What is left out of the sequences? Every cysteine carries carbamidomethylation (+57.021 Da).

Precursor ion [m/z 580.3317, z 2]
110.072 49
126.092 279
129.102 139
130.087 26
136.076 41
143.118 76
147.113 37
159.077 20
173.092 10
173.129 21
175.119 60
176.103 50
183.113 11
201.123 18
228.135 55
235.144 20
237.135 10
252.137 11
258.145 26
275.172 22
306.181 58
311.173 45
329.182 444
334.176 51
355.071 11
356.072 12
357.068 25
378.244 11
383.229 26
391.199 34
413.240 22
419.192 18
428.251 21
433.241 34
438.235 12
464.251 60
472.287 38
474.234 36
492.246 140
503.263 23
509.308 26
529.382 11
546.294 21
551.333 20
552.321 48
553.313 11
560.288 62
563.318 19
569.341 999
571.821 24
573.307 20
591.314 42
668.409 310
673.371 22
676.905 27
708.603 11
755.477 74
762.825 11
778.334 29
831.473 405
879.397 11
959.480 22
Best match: [Acetyl]-TGKYVPPSLR
Certainty: 0.90
Mods: acetylation on the N-terminus; Precursor mass error: +7.9 ppm; Backbone bonds with an ion: 5 of 9; Taxon: Homo sapiens
Fragment ions:
ion	m/z
y1	175.12
y4	472.29
y5	569.34
y6	668.41
y7	831.47
b3	329.18
b4	492.25
b5	591.31
y5-H2O	551.33
b3-H2O	311.17
b4-H2O	474.23
b5-H2O	573.31
a2	173.09
a4	464.25
a5	563.32
int. SL-CO	173.13
int. SL-H2O	183.11
int. SL	201.12
imm(Y)	136.08

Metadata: The sample is from Homo sapiens. Cleavage enzyme: trypsin. The fragmentation method was HCD.